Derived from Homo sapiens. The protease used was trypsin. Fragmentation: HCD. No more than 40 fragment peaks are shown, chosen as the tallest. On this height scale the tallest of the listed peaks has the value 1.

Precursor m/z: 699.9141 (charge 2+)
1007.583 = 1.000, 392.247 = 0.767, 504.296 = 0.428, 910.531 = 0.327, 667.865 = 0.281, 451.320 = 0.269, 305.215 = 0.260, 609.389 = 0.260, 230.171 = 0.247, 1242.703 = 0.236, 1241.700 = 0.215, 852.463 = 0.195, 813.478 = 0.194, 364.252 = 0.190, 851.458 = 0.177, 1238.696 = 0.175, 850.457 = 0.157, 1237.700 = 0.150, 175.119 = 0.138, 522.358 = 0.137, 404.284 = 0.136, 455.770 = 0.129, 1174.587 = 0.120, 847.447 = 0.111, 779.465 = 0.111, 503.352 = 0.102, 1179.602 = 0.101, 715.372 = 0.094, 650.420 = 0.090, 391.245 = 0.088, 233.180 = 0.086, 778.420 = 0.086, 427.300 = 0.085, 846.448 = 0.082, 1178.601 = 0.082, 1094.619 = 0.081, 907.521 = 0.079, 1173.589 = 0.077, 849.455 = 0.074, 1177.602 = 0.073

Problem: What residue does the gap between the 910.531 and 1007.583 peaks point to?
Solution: The observed gap, 97.052, agrees with the residue mass of proline (P), 97.053.

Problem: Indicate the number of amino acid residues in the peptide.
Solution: 8 amino acid residues.

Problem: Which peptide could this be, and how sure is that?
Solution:
  (+304.21)-SPPGFSAK(+304.21) 0.99

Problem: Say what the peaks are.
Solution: 451.320: y(1) | 522.358: y(2) | 609.389: y(3) | 813.478: y(5) | 910.531: y(6) | 455.770: y(6)++ | 1007.583: y(7) | 504.296: y(7)++ | 392.247: b(1) | 364.252: a(1) | 305.215: whole tag

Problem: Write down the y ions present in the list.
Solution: y1, y2, y3, y5, y6 and y7.